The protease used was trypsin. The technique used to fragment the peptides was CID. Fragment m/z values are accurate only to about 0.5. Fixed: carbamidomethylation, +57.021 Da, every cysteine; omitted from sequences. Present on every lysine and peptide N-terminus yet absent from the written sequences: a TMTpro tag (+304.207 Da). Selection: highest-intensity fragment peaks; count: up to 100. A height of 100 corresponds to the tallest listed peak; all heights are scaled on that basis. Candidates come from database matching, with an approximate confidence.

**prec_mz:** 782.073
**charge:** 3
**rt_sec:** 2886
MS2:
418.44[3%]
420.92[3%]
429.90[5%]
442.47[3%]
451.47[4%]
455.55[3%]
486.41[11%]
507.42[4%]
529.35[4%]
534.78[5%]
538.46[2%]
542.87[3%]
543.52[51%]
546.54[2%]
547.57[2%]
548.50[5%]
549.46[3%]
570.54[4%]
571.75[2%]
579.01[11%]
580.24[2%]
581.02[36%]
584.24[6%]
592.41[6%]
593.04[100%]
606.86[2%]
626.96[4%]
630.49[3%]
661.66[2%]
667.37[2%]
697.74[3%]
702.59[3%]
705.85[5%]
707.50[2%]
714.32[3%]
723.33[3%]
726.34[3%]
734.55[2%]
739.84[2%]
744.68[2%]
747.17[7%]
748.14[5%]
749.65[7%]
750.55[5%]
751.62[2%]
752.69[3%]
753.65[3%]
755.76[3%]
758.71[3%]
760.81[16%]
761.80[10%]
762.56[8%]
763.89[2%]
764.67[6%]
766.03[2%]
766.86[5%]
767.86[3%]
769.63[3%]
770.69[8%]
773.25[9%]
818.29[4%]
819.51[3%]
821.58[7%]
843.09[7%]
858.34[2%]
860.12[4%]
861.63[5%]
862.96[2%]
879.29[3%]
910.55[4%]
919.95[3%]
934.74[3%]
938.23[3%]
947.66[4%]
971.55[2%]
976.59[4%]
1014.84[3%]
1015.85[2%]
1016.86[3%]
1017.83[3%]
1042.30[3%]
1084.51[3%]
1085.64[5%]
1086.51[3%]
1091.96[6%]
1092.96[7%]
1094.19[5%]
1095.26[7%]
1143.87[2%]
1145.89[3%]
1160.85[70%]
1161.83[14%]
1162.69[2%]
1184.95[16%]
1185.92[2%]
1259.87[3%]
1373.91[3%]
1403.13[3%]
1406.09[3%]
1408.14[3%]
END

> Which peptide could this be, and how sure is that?
HQSSNLNVPELNSINMSR
Chance of being right: 99%

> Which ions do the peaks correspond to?
593.04 (b8^2), 1160.85 (y10), 543.52 (b7^2), 581.02 (y10^2), 1184.95 (b8), 1161.83 (y10 iso1), 486.41 (b6^2), 821.58 (y7), 570.54 (b2), 507.42 (y4), 934.74 (y8), 1373.91 (y12), 442.47 (b1), 1259.87 (y11), 707.50 (y6), 744.68 (b4), 1185.92 (b8 iso1)

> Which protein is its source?
Ran-binding protein 9 (RANBP9, Q96S59), residues 532 to 549.